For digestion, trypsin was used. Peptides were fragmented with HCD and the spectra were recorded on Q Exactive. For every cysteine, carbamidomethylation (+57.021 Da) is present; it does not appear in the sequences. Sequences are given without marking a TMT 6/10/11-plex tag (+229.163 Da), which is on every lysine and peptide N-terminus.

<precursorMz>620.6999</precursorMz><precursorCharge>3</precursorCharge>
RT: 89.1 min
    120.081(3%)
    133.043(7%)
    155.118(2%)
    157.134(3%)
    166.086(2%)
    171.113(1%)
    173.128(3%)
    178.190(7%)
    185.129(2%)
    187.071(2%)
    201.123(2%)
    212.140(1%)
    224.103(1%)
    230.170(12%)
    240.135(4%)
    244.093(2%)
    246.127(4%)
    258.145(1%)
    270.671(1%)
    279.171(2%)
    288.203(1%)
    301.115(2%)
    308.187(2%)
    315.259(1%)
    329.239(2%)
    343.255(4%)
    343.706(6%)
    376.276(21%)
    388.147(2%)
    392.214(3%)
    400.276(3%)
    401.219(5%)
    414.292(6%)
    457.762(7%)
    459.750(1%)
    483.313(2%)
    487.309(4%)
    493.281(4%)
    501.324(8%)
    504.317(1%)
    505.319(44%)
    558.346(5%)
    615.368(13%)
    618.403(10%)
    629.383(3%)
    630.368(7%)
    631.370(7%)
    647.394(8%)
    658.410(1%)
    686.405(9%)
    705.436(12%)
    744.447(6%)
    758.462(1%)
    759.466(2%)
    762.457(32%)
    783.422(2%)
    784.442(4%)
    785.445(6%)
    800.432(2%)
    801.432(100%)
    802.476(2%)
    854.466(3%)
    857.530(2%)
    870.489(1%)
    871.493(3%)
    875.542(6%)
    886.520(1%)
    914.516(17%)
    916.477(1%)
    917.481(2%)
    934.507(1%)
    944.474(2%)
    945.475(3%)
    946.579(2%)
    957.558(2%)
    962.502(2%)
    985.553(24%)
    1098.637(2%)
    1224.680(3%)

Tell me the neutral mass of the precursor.
1859.078 Da, found by subtracting 1.00728 from the m/z and multiplying the difference by 3.

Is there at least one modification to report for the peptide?
None to report.

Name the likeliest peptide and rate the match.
{"LASGGADLALGSIEK": "near certain"}

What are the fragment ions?
internal LA-CO at 157.134, internal LG at 171.113, internal SI-CO at 173.128, internal LA at 185.129, internal AD at 187.071, internal SI at 201.123, intact tag at 230.170, internal LGS-H2O at 240.135, internal GAD at 244.093, internal LGS at 258.145, internal GGAD at 301.115, a1 at 315.259, b1 at 343.255, y1 at 376.276, b2 at 414.292, b3-H2O at 483.313, y2-H2O at 487.309, b3 at 501.324, y2 at 505.319, b4 at 558.346, b5 at 615.368, y3 at 618.403, a6 at 658.410, b6 at 686.405, y4 at 705.436, y5-H2O at 744.447, y5 at 762.457, b7-H2O at 783.422, b7 at 801.432, y6-H2O at 857.530, y6 at 875.542, a8 at 886.520, b8 at 914.516, y7 at 946.579, a9 at 957.558, b9 at 985.553, b10 at 1098.637, b12-H2O at 1224.680

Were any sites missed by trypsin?
No, none.

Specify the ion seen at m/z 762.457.
For m/z 762.457, the assignment is y5: the last 5 residues (GSIEK), charge 1+.

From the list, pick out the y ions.
y1, y2, y3, y4, y5, y6 and y7.